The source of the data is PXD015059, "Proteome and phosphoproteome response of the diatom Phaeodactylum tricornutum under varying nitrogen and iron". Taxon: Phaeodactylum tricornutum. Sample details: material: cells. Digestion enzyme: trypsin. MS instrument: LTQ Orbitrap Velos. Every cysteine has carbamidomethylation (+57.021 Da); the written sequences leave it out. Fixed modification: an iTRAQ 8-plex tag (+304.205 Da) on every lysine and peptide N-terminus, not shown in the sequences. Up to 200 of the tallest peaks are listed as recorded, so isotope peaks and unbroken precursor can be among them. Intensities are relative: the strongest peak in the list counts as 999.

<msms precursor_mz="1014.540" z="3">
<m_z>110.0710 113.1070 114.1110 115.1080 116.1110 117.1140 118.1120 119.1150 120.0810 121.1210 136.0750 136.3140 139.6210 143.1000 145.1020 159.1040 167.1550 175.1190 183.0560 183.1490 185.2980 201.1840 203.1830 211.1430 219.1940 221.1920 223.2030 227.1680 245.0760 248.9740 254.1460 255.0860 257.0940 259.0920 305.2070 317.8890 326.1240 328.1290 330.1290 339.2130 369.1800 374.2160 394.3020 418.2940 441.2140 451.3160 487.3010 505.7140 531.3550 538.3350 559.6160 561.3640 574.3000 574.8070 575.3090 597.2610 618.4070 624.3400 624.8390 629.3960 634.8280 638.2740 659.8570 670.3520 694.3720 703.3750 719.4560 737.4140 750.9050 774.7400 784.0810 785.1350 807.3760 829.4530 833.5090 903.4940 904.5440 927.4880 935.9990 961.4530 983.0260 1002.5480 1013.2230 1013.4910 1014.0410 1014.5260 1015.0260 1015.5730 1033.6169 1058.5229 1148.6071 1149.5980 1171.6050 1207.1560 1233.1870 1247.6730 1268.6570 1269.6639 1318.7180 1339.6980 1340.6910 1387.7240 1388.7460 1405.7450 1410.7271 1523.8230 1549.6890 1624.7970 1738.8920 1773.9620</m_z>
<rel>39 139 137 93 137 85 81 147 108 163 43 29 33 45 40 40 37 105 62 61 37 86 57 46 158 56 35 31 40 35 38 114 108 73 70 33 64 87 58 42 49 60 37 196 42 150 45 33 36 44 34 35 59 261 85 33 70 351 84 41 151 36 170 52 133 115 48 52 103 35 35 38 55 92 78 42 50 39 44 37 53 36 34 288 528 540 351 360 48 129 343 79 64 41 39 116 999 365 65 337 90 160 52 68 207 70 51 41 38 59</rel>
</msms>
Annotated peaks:
mz,ion
175.1190,y1
374.2160,y3
487.3010,y4
829.4530,y8
1058.5229,y10
1171.6050,y11
1268.6570,y12
634.8280,y12 2+
1339.6980,y13
670.3520,y13 2+
1410.7271,y14
1523.8230,y15
418.2940,b1
618.4070,b3
719.4560,b4
833.5090,b5
904.5440,b6
1148.6071,b8
1247.6730,b9
1318.7180,b10
1405.7450,b11
1773.9620,b15
1387.7240,b11-H2O
1388.7460,b11-NH3
183.1490,PL-CO internal
211.1430,PL internal
245.0760,ED internal
113.1070,reporter ion
114.1110,reporter ion
115.1080,reporter ion
116.1110,reporter ion
117.1140,reporter ion
118.1120,reporter ion
119.1150,reporter ion
121.1210,reporter ion
1269.6639,y12 M+1
1340.6910,y13 M+1
Candidates:
- LSLTNAEDVASLLAAPLNDEAAAIAQR (0.90)
PTMs: only the fixed ones | Chemical formula: C124[13C]7H221N36[15N]O45 | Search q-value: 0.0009 | Observed mass: 3040.598 Da